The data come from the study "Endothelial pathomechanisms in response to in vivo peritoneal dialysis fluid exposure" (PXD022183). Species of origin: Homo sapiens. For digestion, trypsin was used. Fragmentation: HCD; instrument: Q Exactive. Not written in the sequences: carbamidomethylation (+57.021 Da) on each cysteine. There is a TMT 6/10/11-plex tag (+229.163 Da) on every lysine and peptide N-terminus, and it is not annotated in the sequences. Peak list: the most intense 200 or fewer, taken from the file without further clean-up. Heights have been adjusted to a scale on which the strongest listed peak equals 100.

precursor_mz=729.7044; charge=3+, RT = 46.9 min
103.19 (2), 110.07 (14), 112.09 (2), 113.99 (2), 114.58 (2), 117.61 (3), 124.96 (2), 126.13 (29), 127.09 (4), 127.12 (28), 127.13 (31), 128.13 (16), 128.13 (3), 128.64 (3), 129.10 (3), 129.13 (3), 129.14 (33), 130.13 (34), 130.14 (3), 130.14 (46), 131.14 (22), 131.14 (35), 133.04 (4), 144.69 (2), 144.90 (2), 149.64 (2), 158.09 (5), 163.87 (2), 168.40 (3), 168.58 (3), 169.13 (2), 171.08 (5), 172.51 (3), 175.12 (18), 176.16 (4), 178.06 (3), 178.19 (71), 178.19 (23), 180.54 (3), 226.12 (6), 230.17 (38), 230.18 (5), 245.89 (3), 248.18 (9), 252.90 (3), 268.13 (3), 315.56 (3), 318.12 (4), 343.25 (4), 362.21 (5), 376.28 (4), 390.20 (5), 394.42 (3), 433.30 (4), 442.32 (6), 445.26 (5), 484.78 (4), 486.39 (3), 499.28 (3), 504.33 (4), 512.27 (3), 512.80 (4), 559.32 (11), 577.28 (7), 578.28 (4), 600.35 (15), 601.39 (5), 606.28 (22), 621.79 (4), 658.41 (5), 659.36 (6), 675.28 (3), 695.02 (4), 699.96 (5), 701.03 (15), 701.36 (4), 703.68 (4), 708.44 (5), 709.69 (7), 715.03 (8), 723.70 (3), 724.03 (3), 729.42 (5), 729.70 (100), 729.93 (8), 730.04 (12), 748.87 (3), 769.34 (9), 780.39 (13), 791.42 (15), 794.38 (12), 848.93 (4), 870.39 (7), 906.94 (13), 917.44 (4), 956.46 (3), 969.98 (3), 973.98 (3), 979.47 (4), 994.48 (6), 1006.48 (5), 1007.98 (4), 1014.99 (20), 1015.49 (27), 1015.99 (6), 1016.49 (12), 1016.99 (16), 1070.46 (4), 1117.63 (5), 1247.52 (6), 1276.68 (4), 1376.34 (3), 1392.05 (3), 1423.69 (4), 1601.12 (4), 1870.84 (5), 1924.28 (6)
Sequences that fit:
* CTDYTAECKPQVTR [0.99]
Elemental formula: C86[13C]8H153N23[15N]2O30S2; Theoretical neutral mass: 2186.0866 Da; Intensity explained: 55%; Species: Homo sapiens; Precursor neutral mass: 2186.091 Da; Cleavage: one end was not made by the enzyme
Marked peaks:
mz,ion
112.09,imm(R-NH3)
126.13,reporter
127.12,reporter
127.13,reporter
128.13,reporter
128.13,reporter
129.13,reporter
129.14,reporter
130.13,reporter
130.14,reporter
130.14,reporter
131.14,reporter
131.14,reporter
133.04,imm(C(cam))
158.09,y1-NH3
175.12,y1
230.17,whole tag
362.21,a1
390.20,b1
559.32,y7^2
600.35,y5
606.28,b3
659.36,y9^2
723.70,parent-H2O^3
724.03,parent-H2O^3 isotope
729.70,parent^3
730.04,parent^3 isotope
769.34,b4
791.42,y11^2
794.38,b9^2
848.93,y12^2
870.39,b5
906.94,b11^2
956.46,b12^2
1070.46,b7
1117.63,y7